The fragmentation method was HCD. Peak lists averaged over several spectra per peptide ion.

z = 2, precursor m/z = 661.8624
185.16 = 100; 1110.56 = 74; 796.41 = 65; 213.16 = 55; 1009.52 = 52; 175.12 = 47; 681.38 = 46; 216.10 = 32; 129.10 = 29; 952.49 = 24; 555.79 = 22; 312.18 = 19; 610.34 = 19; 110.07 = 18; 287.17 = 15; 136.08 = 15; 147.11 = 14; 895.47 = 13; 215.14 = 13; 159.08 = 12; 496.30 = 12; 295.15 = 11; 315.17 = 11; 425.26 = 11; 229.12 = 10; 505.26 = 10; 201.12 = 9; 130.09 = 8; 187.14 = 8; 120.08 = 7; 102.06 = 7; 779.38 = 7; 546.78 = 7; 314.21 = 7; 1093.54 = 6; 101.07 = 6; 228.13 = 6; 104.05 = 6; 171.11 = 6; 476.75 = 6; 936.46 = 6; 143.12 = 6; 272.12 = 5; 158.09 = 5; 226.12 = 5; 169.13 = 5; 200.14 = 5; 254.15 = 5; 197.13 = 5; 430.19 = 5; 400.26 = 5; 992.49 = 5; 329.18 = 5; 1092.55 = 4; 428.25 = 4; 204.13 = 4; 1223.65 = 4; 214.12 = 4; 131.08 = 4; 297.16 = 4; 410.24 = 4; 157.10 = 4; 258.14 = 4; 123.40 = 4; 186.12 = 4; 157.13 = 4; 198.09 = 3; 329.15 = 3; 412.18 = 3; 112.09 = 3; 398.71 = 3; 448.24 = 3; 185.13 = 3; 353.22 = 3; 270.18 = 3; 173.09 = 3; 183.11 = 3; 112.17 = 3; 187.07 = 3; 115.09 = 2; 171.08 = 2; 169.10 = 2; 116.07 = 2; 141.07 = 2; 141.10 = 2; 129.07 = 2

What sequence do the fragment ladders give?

Precursor: m/z 661.8624; charge: 2+; neutral mass: 1321.710 Da.

Start at 19.018 (water plus a proton) and follow the y series from the C-terminus:
y1 175.12: +156.10 = R
y2 312.18: +137.06 = H
y3 425.26: +113.08 = L/I
y4 496.30: +71.04 = A
y5 610.34: +114.04 = N
y6 681.38: +71.04 = A
y7 796.41: +115.03 = D
y8 895.47: +99.06 = V
y9 952.49: +57.02 = G
y10 1009.52: +57.03 = G
y11 1110.56: +101.04 = T
y12 1223.65: +113.09 = L/I
Mass difference, last y ion to MH+: 99.07 = V

b-ion series, N-terminus onward, starting at 1.007 (a proton):
b2 213.16: +212.15 = a gap that fits L/I + V (order open)
b3 314.21: +101.05 = T
b ion 428.25: +114.04 = perhaps N, or G + G

Match: VLTGGVDANALHR, calculated mass 1321.710 Da. These steps cannot tell L from I.

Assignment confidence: 99%
Explained peaks: 110.07 imm. H | 112.09 imm. R-17 | 129.10 internal GV-28 | 131.08 internal TG-28 | 141.07 internal TG-18 | 157.10 internal GV | 157.13 internal AL-28 | 158.09 y1-17 | 159.08 internal TG | 175.12 y1 | 185.13 internal AL | 185.16 a2 | 187.07 internal DA | 187.14 internal LT-28 | 197.13 internal LT-18 | 198.09 internal TGG-18 | 213.16 b2 | 214.12 internal GGV | 215.14 internal LT | 216.10 internal TGG | 272.12 internal GVD | 295.15 y2-17 | 312.18 y2 | 314.21 b3 | 315.17 internal TGGV | 329.15 internal GGVD | 329.18 internal LTGG | 353.22 b4-18 | 398.71 y7^2 | 400.26 a5 | 410.24 b5-18 | 425.26 y3 | 428.25 b5 | 448.24 y8^2 | 476.75 y9^2 | 496.30 y4 | 505.26 y10^2 | 546.78 y11-18^2 | 555.79 y11^2 | 610.34 y5 | 681.38 y6 | 779.38 y7-17 | 796.41 y7 | 895.47 y8 | 952.49 y9 | 992.49 y10-17 | 1009.52 y10 | 1092.55 y11-18 | 1093.54 y11-17 | 1110.56 y11 | 1223.65 y12